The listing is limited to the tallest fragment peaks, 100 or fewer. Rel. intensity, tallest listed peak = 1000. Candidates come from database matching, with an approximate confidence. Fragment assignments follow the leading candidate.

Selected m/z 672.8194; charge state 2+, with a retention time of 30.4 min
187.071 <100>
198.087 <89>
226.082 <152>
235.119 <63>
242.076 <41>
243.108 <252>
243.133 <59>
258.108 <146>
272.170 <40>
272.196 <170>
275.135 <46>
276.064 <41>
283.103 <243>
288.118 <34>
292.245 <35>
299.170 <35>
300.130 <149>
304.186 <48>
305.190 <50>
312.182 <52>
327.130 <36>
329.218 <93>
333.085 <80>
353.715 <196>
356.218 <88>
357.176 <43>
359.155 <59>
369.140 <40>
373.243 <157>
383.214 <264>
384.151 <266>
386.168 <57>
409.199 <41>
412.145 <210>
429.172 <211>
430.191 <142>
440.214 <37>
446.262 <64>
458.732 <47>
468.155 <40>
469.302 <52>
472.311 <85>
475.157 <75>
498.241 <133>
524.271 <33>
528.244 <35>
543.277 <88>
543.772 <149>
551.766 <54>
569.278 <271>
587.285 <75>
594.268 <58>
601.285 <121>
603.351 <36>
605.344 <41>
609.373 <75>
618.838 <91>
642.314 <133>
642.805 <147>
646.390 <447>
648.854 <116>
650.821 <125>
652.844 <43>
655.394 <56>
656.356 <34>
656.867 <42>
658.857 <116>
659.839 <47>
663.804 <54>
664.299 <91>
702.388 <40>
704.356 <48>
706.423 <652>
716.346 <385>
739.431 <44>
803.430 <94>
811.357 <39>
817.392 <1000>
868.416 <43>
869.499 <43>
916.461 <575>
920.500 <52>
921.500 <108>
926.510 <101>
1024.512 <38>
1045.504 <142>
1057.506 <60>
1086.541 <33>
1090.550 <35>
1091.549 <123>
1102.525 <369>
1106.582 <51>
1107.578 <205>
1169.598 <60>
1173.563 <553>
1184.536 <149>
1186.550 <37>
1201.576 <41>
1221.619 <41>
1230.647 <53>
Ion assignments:
mz,ion
383.214,y3
498.241,y4
569.278,y5
716.346,y6
817.392,y7
409.199,y7++
916.461,y8
458.732,y8++
1045.504,y9
1102.525,y10
551.766,y10++
1173.563,y11
587.285,y11++
243.108,b2
300.130,b3
429.172,b4
528.244,b5
226.082,b2-NH3
283.103,b3-NH3
412.145,b4-NH3
664.299,prec-NH3++
187.071,int. GE
258.108,int. AGE
357.176,int. AGEV
Candidate peptides:
- (+43.01)-QAGEVTFADAHR	99%
Modifications: carbamylation on the N-terminus
Molecular formula: C56H85N19O20
Source protein: Serine/arginine-rich splicing factor 5 (SRSF5, Q13243)
Protein positions: 130-141
Protein's organism: Homo sapiens
Order not fixed by the main ion series: A10-R12

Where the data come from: This sample is of Homo sapiens origin. Sample details: strain: BT-474; material: cultured breast cancer cells; extract: full proteome, hydrophilic strong anion exchange fractionation; fraction: 9. Protein cleavage by trypsin. Method used for fragmentation: HCD.